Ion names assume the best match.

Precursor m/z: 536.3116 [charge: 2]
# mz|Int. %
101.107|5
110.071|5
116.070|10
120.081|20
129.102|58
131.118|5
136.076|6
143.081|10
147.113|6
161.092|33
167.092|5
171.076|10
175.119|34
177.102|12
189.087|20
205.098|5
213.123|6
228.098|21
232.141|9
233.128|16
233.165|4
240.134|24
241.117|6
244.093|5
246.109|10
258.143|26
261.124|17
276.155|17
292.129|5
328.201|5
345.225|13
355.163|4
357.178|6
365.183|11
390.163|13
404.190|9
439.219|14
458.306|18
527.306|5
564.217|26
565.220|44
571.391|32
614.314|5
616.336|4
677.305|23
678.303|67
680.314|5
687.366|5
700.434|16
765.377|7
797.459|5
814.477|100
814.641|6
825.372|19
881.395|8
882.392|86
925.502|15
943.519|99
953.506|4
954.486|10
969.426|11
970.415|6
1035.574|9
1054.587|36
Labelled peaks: 175.119 [y1], 232.141 [y2], 345.225 [y3], 458.306 [y4], 571.391 [y5], 700.434 [y6], 814.477 [y7], 943.519 [y8], 258.143 [b2], 614.314 [b5], 328.201 [y3-NH3], 925.502 [y8-H2O], 240.134 [b2-H2O], 241.117 [b2-NH3], 355.163 [b3-NH3], 101.107 [a1], 527.306 [precursor-H2O^2], 357.178 [NEL internal]
Assignment: KENELLLGR
Estimated confidence: very strong
PTMs: none; Chemical formula: C46H82N14O15; Mass error: +0.2 ppm; Matched intensity: 37%; Cleavages seen: 8 of 8; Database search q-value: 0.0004; Order taken from the database: none

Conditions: The sample: material: cells. Enzymatic digestion was performed using trypsin. The spectra were recorded on Orbitrap Fusion Lumos.